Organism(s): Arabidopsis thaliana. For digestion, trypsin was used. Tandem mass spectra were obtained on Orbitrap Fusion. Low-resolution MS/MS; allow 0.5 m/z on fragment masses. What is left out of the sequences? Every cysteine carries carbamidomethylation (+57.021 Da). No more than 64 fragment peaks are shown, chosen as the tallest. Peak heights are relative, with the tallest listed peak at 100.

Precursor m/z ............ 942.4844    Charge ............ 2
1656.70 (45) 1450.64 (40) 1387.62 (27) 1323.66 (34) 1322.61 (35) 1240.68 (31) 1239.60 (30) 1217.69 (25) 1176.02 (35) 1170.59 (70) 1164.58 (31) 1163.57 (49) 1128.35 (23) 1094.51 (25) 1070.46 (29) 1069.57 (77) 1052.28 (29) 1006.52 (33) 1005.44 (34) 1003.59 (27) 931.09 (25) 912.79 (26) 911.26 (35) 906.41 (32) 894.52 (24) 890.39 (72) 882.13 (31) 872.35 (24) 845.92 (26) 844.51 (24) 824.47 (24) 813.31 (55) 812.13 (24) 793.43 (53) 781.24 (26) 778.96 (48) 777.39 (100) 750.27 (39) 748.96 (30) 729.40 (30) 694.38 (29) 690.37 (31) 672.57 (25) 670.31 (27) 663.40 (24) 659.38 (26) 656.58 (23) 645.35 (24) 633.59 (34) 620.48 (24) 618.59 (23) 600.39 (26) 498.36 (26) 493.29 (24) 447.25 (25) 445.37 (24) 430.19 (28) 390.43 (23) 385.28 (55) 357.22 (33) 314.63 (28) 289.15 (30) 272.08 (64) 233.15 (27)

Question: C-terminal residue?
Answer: K (lysine).

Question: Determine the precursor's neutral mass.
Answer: 1882.954 Da, found by subtracting 1.00728 from the m/z and multiplying the difference by 2.

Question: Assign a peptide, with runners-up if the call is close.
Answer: AAEILFGLGFDKEM(+15.99)QAK [99%]

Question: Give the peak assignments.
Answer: b_3 = 272.08; a_4 = 357.22; b_4 = 385.28; y_4 = 493.29; b_5 = 498.36; y_11++ = 620.48; b_6 = 645.35; y_6 = 750.27; a_9 = 844.51; b_9 = 872.35; y_9 = 1069.57; y_9 iso1 = 1070.46; y_11 = 1239.60

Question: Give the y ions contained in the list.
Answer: y4, y6, y9 and y11.

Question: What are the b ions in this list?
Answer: b3, b4, b5, b6 and b9.

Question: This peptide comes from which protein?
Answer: ABC transporter F family member 1 (ABCF1, Q9FJH6), residues 192 to 208.